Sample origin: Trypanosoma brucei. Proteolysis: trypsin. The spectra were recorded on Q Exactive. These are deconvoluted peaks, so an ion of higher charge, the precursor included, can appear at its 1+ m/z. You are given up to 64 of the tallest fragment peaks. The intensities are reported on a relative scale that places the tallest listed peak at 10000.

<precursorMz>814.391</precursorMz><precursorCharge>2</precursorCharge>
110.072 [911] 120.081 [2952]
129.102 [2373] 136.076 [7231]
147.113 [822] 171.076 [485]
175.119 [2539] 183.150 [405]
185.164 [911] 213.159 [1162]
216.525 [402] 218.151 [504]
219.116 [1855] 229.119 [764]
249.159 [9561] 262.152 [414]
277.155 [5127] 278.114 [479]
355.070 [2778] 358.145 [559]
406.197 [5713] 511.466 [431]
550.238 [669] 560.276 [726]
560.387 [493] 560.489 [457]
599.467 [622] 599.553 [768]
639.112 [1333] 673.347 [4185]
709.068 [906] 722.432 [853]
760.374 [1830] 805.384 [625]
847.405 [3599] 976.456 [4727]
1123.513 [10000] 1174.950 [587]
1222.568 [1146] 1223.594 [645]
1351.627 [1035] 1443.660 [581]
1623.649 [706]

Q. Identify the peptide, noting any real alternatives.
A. YIEVFESSPAAMQR
Confidence: 99%

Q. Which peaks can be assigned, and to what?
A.
120.081 → imm(F)
136.076 → imm(Y)
175.119 → y1
229.119 → int EV
249.159 → a2
277.155 → b2
406.197 → b3
673.347 → y6
760.374 → y7
805.384 → parent-H2O^2+
847.405 → y8
976.456 → y9
1123.513 → b10
1222.568 → y11
1351.627 → y12

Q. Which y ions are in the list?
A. y1, y6, y7, y8, y9, y11 and y12.

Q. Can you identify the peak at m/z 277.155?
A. The annotation at m/z 277.155 is b2, which stands for the first 2 residues (YI), charge 1+.